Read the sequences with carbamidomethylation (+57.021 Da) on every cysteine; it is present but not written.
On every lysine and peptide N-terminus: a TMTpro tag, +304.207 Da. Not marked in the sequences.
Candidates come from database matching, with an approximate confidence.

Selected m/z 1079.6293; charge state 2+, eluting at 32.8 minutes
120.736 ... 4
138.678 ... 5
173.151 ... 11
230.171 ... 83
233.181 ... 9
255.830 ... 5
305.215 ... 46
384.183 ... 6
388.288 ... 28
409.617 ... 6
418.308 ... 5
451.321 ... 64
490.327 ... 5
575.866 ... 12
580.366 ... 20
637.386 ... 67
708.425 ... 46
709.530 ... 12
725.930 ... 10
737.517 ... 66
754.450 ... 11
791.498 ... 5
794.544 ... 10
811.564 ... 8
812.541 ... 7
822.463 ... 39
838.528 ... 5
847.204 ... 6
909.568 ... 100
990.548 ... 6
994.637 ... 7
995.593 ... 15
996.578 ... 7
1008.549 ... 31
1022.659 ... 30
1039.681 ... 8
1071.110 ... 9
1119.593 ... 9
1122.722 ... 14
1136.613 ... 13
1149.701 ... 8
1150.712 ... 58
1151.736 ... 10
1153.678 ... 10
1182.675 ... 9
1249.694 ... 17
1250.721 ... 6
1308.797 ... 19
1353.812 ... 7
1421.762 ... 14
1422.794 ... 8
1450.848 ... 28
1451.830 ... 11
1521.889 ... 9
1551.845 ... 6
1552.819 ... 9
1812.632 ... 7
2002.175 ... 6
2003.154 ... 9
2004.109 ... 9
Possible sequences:
1. KGDLQWNAGEK (confident)
Molecular formula: C78[13C]21H159N19[15N]6O27
Share of listed intensity explained: 66%
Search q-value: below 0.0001
Species: Mus musculus
Residues the ladder does not order: none
Explained peaks: 909.568: b3, 637.386: y3, 737.517: b1, 451.321: y1, 1150.712: b5, 305.215: tag ion, 708.425: y4, 822.463: y5, 1008.549: y6, 1022.659: b4, 1450.848: b7, 580.366: y2, 1249.694: y8, 1421.762: y10, 1122.722: a5, 1136.613: y7, 709.530: a1, 575.866: b5²⁺, 725.930: b7²⁺, 794.544: b2, 1119.593: y7-NH3, 1521.889: b8, 1071.110: precursor-NH3²⁺, 990.548: y6-H2O

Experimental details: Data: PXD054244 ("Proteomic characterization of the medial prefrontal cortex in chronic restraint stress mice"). This one is from Mus musculus. Experimental condition: material: medial prefrontal cortex. enzyme=trypsin. Instrument of acquisition: Orbitrap Fusion Lumos.